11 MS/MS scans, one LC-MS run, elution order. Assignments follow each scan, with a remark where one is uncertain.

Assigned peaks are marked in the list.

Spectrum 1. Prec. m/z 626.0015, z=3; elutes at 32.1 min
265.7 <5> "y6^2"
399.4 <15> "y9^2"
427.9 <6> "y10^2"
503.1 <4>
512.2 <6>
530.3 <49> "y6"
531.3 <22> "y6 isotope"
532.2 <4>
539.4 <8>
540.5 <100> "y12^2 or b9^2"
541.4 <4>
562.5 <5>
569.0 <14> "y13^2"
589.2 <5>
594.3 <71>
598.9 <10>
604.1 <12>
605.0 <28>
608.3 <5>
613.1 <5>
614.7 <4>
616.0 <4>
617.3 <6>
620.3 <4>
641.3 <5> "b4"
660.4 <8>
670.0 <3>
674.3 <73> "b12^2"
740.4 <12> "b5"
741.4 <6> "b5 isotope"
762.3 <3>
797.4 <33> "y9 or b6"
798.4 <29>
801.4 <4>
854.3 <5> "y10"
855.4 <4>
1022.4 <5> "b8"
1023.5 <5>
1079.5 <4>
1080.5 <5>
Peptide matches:
- [TMT6plex]-GPQEVGPQGPAVPSGGGR, strong
Monoisotopic mass: 1874.9802 Da
Bonds covered: 5 of 17
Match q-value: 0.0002
From protein: Chromosome transmission fidelity protein 18 homolog (CHTF18, Q8WVB6)
Protein positions: 456-473

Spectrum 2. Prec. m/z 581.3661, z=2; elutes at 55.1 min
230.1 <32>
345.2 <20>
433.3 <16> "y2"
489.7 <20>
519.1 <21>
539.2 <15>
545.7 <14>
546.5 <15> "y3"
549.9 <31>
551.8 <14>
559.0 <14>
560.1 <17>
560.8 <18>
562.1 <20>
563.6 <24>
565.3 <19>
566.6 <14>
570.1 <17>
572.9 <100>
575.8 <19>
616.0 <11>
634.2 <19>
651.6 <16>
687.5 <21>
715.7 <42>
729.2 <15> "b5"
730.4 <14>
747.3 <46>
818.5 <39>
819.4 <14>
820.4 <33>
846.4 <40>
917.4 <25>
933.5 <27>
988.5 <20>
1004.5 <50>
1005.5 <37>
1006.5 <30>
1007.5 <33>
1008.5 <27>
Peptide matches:
- [TMT6plex]-TGVELGK[TMT6plex], weak
- [TMT6plex]-IGSLEGK[TMT6plex], very weak
- [TMT6plex]-DSLALGK[TMT6plex], very weak

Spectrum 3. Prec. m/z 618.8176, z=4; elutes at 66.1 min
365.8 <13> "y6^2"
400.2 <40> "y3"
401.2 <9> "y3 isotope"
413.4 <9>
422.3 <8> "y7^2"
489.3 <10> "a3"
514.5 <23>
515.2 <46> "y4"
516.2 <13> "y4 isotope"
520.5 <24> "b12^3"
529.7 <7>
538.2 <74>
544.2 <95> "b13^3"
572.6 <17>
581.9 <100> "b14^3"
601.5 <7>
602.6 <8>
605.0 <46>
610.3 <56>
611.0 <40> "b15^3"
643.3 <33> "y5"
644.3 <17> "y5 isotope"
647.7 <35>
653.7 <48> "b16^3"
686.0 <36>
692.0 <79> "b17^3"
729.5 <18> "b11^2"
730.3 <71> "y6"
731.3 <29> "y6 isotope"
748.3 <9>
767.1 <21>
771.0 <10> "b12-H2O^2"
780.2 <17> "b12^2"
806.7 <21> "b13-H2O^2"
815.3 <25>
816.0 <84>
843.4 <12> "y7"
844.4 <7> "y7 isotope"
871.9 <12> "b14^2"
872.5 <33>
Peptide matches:
- [TMT6plex]-LSSFYHHEAGVTALSQDPQR, strong
Monoisotopic mass: 2471.2396 Da
Bonds covered: 7 of 19
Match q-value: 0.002
From protein: Ankyrin repeat and LEM domain-containing protein 2 (ANKLE2, Q86XL3)
Protein positions: 117-136

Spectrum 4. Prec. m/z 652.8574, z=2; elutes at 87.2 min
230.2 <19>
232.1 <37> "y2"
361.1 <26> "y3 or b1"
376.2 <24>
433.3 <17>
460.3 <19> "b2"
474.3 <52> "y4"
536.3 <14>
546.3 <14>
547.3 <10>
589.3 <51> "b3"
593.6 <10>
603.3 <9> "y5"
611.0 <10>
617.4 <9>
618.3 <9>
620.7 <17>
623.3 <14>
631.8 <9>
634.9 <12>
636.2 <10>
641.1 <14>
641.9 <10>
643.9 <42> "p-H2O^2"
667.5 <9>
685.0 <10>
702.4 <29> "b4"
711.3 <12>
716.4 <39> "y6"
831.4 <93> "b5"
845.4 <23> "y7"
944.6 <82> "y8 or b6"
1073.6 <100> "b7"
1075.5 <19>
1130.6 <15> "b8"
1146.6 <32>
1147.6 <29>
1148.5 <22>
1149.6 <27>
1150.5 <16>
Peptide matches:
- [TMT6plex]-MVEIEIEGR, very strong
Monoisotopic mass: 1303.7009 Da
Bonds covered: 6 of 8
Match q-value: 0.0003
From protein: Bromodomain-containing protein 1 (BRD1, O95696)
Protein positions: 39-47

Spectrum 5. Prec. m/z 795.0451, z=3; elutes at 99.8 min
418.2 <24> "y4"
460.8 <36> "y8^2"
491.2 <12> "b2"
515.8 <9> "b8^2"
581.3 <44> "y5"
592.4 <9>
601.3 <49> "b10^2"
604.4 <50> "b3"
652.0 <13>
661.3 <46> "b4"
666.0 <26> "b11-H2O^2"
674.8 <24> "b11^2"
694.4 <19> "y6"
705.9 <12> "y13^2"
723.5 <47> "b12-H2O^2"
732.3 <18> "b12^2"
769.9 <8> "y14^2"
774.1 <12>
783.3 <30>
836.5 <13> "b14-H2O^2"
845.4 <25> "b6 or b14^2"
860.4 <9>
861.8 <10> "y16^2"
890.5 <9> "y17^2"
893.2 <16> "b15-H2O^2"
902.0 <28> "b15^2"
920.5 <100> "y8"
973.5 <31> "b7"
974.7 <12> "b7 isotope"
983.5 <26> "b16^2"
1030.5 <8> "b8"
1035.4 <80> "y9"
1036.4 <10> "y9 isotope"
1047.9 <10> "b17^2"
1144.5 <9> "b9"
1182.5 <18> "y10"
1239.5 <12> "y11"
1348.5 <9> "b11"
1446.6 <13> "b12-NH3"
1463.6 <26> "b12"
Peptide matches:
- [TMT6plex]-TC[Carbamidomethyl]IGPSQGNGFDPELYEGGR, very strong
Monoisotopic mass: 2382.1113 Da
Bonds covered: 14 of 19
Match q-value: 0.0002
From protein: ATP-dependent DNA helicase Q5 (RECQL5, O94762)
Protein positions: 456-475

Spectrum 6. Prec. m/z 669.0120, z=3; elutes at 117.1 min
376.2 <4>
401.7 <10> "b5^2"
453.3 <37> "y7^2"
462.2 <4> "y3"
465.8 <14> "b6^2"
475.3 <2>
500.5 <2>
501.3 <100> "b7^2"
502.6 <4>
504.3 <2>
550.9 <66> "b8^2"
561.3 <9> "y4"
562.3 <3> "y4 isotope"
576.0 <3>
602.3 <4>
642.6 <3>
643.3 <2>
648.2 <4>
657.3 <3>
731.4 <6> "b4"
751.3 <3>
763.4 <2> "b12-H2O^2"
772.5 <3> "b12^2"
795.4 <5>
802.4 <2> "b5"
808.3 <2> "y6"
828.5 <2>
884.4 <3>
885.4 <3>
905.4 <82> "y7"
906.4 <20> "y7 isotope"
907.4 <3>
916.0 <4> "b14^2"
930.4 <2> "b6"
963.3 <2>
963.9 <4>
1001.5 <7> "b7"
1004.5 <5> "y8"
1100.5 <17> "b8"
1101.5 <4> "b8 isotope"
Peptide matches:
- [TMT6plex]-C[Carbamidomethyl]VIEAQAVPC[Carbamidomethyl]SVTWR, very strong
Monoisotopic mass: 2004.0124 Da
Bonds covered: 9 of 14
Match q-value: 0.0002
From protein: Structure-specific endonuclease subunit EME1 (EME1, Q96AY2)
Protein positions: 280-294

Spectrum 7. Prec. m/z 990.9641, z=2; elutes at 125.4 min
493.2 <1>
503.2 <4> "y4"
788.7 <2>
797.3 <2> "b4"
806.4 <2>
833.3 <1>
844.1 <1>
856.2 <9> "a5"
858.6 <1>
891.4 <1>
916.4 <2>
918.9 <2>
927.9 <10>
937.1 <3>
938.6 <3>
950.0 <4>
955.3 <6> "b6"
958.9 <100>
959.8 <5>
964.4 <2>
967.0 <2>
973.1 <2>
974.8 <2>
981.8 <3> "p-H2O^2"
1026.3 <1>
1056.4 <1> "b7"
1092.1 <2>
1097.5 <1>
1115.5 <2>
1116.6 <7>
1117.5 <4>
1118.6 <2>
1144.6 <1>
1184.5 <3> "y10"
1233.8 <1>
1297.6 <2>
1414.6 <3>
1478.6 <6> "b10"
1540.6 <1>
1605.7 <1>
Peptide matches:
- [TMT6plex]-FC[Carbamidomethyl]M[Oxidation]ISATFC[Carbamidomethyl]DSQLR, strong
Monoisotopic mass: 1979.9106 Da
Bonds covered: 4 of 13
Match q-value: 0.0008
From protein: Condensin complex subunit 1 (NCAPD2, Q15021)
Protein positions: 1044-1057

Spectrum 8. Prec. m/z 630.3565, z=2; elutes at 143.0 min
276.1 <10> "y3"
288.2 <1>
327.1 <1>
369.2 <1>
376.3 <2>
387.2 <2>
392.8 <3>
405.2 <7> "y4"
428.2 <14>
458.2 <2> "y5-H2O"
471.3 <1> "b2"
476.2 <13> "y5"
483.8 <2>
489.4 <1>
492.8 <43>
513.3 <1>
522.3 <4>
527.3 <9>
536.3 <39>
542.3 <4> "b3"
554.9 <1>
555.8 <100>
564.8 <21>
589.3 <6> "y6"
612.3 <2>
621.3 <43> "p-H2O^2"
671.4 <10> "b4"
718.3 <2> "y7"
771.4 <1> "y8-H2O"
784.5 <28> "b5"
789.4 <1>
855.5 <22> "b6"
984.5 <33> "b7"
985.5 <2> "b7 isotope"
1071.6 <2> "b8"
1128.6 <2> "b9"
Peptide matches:
- [TMT6plex]-QLAEIAESGL, very strong
Monoisotopic mass: 1258.6972 Da
Bonds covered: 8 of 9
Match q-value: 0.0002
From protein: Tyrosine-protein kinase ITK/TSK (ITK, Q08881)
Protein positions: 611-620

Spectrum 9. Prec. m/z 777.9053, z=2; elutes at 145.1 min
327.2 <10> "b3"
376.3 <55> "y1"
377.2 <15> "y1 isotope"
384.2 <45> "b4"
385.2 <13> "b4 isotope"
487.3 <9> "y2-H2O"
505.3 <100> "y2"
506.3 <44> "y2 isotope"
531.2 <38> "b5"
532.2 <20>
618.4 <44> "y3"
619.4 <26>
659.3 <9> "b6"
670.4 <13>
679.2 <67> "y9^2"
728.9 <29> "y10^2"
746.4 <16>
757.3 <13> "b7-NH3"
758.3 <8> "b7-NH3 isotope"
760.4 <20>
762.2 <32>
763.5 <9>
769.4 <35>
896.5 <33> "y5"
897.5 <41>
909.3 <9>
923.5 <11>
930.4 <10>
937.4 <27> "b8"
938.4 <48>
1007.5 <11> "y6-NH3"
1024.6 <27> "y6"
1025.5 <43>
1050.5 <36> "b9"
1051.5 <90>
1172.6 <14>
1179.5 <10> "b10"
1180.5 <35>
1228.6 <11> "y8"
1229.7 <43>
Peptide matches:
- [Acetyl]-GVQGFQDYIEK[TMT6plex], very strong
Monoisotopic mass: 1553.7929 Da
Bonds covered: 9 of 10
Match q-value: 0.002
From protein: Constitutive coactivator of PPAR-gamma-like protein 1 (FAM120A, Q9NZB2)
Protein positions: 2-12

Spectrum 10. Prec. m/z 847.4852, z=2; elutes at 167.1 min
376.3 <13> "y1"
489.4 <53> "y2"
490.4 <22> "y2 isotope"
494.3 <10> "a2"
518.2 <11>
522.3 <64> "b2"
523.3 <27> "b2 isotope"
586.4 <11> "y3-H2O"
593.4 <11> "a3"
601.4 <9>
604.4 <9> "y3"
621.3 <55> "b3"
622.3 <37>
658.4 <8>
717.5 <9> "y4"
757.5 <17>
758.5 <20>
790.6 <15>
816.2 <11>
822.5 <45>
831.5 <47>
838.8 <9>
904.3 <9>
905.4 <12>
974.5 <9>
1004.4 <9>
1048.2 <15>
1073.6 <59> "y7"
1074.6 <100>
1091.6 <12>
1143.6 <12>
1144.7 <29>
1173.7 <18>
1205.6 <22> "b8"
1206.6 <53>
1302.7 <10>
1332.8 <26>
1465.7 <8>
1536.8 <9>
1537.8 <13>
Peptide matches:
- [TMT6plex]-YEVPC[Carbamidomethyl]VLDLK[TMT6plex], very strong
Monoisotopic mass: 1692.9526 Da
Bonds covered: 6 of 9
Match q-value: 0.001
From protein: Inositol hexakisphosphate kinase 2 (IP6K2, Q9UHH9)
Protein positions: 213-222

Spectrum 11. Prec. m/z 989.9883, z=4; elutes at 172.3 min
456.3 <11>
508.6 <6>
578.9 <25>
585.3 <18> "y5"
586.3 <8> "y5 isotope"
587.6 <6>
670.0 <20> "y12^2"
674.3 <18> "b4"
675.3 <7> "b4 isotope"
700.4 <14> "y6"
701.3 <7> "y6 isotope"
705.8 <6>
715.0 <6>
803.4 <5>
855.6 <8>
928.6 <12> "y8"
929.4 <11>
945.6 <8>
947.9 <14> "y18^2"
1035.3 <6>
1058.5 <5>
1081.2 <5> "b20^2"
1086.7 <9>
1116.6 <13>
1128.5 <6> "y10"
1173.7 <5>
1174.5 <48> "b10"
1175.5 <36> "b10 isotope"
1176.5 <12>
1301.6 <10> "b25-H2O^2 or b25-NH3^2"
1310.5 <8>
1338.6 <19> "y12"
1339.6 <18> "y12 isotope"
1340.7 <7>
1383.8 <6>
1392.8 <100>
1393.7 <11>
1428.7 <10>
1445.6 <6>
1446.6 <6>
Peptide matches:
- [TMT6plex]-AEPM[Oxidation]PSASSAPPASSLYSSPVNSSAPLAEDIDPELAR, strong
Monoisotopic mass: 3955.9200 Da
Bonds covered: 9 of 36
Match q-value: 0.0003
From protein: Hepatocyte growth factor-regulated tyrosine kinase substrate (HGS, O14964)
Protein positions: 292-328

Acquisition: Organism(s): Homo sapiens. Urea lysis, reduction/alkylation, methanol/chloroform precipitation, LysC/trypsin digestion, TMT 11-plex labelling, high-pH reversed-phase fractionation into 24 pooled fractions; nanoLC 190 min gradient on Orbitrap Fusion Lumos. Recorded for this sample: run type: fraction series; strain: Jurkat; material: cells; health: T-cell acute lymphoblastic leukemia cell line; time: 4 hours; tmt channels: vehicle (DMSO) x3, ALV1 1 µM, ALV2 1 µM; fraction: 5. The peptides come from proteins digested with trypsin. Spectra were acquired by CID fragmentation; the instrument was Orbitrap Fusion Lumos. Fragment tolerance: 0.5 m/z.